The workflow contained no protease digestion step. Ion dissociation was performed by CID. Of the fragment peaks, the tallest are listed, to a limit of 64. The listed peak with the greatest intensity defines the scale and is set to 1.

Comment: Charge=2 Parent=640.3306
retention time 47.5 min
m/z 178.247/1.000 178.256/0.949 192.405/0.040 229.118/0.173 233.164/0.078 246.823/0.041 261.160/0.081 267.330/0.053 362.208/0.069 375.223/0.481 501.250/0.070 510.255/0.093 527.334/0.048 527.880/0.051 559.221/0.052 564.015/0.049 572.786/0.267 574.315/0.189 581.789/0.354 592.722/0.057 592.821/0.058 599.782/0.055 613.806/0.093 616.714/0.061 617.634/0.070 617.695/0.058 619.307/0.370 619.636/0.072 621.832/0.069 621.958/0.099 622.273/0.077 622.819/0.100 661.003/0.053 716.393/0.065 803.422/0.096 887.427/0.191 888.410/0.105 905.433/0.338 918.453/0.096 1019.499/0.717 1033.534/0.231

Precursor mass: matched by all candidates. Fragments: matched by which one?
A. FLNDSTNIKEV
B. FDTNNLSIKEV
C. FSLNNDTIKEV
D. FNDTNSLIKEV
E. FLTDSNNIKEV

FLTDSNNIKEV, candidate E. Counting the matched b and y ions gives 7 for A, 4 for B, 4 for C, 4 for D and 11 for E.

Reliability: 0.99
Ion assignments:
229.118: y2-H2O
233.164: a2
261.160: b2
362.208: b3
375.223: y3
501.250: y9-H2O++
510.255: y9++
572.786: b10-H2O++
581.789: b10++
716.393: y6
803.422: y7
887.427: b8-H2O
888.410: b8-NH3
905.433: b8
918.453: y8
1019.499: y9
1033.534: b9